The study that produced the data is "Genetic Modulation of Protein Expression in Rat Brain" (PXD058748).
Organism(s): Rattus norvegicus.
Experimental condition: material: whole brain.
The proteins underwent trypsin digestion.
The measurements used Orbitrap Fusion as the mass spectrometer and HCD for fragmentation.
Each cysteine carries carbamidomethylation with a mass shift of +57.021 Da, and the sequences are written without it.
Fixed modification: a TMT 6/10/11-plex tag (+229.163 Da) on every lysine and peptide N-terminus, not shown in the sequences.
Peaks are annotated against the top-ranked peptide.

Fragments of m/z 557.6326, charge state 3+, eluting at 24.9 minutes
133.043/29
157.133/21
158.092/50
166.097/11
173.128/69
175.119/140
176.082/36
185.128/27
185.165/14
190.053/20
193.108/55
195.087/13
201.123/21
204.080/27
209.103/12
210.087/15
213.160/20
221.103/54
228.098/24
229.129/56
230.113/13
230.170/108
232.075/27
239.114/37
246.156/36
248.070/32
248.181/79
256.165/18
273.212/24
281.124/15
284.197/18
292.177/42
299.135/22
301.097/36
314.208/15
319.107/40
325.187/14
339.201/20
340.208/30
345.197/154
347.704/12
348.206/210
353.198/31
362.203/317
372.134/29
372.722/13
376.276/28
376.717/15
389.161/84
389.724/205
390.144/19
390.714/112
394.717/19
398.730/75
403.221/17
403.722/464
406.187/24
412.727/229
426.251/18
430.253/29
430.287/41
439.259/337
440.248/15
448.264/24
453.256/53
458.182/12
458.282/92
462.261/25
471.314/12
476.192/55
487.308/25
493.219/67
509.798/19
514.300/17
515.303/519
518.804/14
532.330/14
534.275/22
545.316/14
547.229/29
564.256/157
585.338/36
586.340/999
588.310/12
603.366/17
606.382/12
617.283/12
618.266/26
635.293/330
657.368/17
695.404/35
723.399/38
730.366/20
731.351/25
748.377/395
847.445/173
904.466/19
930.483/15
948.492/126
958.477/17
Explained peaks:
ion	m/z
y1	175.119
y2	246.156
y3	406.187
y4	493.219
y5	564.256
y6	635.293
y7	748.377
y8	847.445
y9	948.492
b1	345.197
b2	458.282
b3	515.303
b4	586.340
b5	723.399
b5++	362.203
b6++	412.727
b7++	462.261
b8++	518.804
y1-NH3	158.092
y2-NH3	229.129
y3-NH3	389.161
y4-NH3	476.192
y5-NH3	547.229
y6-H2O	617.283
y6-NH3	618.266
y7-H2O	730.366
y7-NH3	731.351
y9-H2O	930.483
y10-H2O++	534.275
b5-H2O++	353.198
b6-H2O++	403.722
b7-H2O++	453.256
b8-H2O++	509.798
b9-H2O++	545.316
a2	430.287
a3	487.308
a5	695.404
int LA-CO	157.133
int TV-CO	173.128
int LA	185.128
int VL-CO	185.165
int TV	201.123
int CA-CO	204.080
int AH	209.103
int VL	213.160
int HT-H2O	221.103
int AAS	230.113
int CA	232.075
int HT	239.114
int SC	248.070
int LAA	256.165
int VLA	284.197
int ASC-H2O	301.097
int TVL	314.208
int ASC	319.107
int AASC	390.144
imm. C(cam)	133.043
cleaved tag	230.170
Peptide matches: {"DLGAHTVLAASCAR": 0.99}
Modifications: only the fixed ones
Precursor error: -0.8 ppm
Matched intensity: 76%
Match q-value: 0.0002
From protein: Protein THEM6 (Them6, Q5XIE1)
Position in protein: 93-106
Organism: Rattus norvegicus
Residues whose order the peaks leave open: none